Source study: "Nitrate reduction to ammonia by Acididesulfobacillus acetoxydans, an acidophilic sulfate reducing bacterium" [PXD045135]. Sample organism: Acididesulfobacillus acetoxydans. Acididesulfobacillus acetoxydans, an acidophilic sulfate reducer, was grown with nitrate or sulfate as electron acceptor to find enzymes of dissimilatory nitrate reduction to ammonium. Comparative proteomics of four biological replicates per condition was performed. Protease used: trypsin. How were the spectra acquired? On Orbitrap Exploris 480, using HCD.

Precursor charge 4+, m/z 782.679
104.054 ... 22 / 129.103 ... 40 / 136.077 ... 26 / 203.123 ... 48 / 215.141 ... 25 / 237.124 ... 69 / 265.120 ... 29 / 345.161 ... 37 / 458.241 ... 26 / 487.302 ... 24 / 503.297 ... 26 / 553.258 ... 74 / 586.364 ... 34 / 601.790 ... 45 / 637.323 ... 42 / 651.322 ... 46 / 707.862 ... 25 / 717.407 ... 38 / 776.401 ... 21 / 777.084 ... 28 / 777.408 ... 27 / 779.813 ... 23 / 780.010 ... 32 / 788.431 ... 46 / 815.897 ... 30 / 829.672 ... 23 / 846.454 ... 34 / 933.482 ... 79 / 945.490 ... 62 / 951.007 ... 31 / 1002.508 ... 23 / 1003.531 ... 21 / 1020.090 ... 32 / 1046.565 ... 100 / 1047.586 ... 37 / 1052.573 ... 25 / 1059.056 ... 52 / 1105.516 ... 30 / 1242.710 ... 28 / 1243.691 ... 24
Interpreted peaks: 503.297 y5, 788.431 y8 +GDL, 1020.090 y19^2, 265.120 b2 +TY, 237.124 a2, 136.077 imm. Y
Possible identities:
1. TYLDNPASNIPLDKIKNSELIGDLGSALR (60%)
Measured neutral mass: 3126.687 Da
Probable second peptide in the scan: MVNIAMHGHNPVLSEMVVAAAR (3+), giving 345.161 b3, 458.241 b4, 487.302 y5, 586.364 y6, 717.407 y7, 846.454 y8, 933.482 y9, 1046.565 y10